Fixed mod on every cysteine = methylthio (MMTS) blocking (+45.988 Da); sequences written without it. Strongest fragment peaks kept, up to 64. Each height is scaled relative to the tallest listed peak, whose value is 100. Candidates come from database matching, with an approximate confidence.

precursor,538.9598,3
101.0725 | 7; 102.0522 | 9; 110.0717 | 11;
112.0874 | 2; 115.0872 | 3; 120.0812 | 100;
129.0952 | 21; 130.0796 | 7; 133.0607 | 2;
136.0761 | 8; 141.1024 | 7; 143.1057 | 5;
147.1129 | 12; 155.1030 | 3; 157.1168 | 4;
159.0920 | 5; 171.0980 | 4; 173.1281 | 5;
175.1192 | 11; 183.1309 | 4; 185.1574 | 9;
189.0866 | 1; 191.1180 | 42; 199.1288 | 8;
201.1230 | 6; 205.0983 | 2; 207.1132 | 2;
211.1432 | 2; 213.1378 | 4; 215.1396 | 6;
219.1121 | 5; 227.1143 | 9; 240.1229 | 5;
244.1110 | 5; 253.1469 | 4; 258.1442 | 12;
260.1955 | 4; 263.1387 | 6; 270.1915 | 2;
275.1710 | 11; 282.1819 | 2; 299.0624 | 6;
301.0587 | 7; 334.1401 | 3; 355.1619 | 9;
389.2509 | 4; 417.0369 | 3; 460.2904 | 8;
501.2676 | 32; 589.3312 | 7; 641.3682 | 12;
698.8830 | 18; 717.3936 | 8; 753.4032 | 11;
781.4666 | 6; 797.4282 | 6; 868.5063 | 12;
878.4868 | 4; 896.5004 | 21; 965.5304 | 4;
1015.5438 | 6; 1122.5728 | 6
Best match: AFDLRPPFAVPEQK - 99%
Modifications: none; Calculated mass: 1613.8566 Da; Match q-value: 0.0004; Observed mass: 1613.858 Da
What each peak is: [(147.1129, "y1+"), (275.1710, "y2+"), (501.2676, "y4+"), (641.3682, "y11++"), (698.8830, "y12++"), (219.1121, "b2+"), (334.1401, "b3+"), (797.4282, "b7+"), (1015.5438, "b9+"), (258.1442, "y2-NH3+"), (191.1180, "a2+"), (270.1915, "internal LR"), (355.1619, "internal PEQ"), (112.0874, "imm R-NH3"), (120.0812, "imm F")]

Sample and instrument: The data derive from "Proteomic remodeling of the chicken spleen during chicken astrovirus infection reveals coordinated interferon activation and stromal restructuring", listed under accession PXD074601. Species: Gallus gallus. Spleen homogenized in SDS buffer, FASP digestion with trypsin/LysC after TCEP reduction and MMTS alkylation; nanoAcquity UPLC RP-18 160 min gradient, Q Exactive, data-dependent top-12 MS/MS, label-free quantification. Sample conditions: strain: specific-pathogen-free White Leghorn; material: spleen; time: 4 days post-infection. The protease used was trypsin. The experiment used Q Exactive as its mass spectrometer.